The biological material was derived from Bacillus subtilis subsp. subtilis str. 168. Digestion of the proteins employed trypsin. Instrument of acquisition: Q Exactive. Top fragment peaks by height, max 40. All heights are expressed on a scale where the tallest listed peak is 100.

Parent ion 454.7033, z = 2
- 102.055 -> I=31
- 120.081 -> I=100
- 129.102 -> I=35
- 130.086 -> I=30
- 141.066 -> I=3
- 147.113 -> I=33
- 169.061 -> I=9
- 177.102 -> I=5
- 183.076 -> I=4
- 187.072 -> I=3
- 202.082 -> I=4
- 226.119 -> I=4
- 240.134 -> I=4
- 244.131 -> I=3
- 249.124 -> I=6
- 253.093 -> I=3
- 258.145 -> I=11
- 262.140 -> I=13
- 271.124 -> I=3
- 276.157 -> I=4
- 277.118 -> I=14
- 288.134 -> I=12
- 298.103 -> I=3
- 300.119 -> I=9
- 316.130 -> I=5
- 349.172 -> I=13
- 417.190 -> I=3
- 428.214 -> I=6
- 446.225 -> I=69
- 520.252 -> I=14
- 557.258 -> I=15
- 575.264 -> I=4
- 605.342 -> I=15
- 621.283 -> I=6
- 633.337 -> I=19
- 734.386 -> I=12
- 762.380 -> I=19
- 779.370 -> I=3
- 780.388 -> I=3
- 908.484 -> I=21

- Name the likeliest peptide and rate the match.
  EGFEPSDK, 0.99

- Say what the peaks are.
    120.081 immonium F
  446.225 y4+
  129.102 y1-H2O+
  147.113 y1+
  102.055 a1+
  130.086 y1-NH3+
  557.258 y5-H2O+
  277.118 internal-FE
  349.172 y3+
  262.140 y2+
  288.134 y5++
  300.119 internal-PSD
  169.061 b2-H2O+
  428.214 y4-H2O+
  249.124 internal-FE-CO
  316.130 b3-H2O+
  575.264 y5+
  187.072 b2+
  244.131 y2-H2O+

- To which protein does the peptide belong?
  Acetyl-coenzyme A synthetase (acsA, P39062), residues 507 to 514.

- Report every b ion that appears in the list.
  b2.

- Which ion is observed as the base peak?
  m/z 120.081: immonium F, the immonium ion of phenylalanine.

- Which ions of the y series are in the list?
  y1, y2, y3, y4 and y5.